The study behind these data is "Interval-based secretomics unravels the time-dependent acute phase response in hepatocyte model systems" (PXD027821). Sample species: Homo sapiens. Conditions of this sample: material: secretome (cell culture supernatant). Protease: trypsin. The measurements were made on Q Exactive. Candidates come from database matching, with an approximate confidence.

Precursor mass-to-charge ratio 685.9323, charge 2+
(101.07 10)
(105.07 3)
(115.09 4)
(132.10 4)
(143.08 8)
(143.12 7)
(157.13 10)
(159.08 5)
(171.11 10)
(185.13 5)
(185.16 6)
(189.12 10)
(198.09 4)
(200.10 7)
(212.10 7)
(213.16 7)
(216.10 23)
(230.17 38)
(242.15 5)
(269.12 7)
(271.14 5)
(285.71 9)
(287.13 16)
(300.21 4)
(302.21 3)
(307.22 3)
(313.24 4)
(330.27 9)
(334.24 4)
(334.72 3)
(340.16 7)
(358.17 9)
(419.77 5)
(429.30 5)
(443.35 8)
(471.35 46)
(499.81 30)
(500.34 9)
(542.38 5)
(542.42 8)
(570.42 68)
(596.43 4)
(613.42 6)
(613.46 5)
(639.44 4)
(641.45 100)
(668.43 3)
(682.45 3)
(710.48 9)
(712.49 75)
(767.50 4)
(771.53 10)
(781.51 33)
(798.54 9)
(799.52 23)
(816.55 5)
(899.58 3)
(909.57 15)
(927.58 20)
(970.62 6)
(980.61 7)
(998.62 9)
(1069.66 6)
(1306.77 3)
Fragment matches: immonium Q 101.07, int(AA-CO) 115.09, y1 132.10, int(AA) 143.08, int(AL-CO) 157.13, int(AS) 159.08, y2-H2O 171.11, int(AL) 185.13, int(LV-CO) 185.16, y2 189.12, int(SQ-H2O) 198.09, int(QA) 200.10, int(LV) 213.16, int(SQ) 216.10, whole tag 230.17, int(VAA) 242.15, int(ASQ-H2O) 269.12, int(QAA) 271.14, int(ASQ) 287.13, y3 302.21, a1 330.27, int(AASQ) 358.17, a2 443.35, b2 471.35, b8^2+ 499.81, a3 542.42, b3 570.42, a4 613.46, b4 641.45, b5 712.49, a6 771.53, b6-H2O 781.51, b6 799.52, a7 899.58, b7-H2O 909.57, b7 927.58, a8 970.62, b8-H2O 980.61, b8 998.62, b9 1069.66
Candidate sequences:
  K[TMT6plex]LVAASQAALGL (0.99)
PTMs: a TMT 6/10/11-plex tag on K1 | Formula: C59[13C]4H112N15[15N]O17 | Calculated mass: 1369.8496 Da | Precursor mass error: +0.3 ppm | Cleavages seen: 10 of 11 | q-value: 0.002 | From protein: Albumin (ALB, P02768) | Organism: Homo sapiens | Neutral mass: 1369.850 Da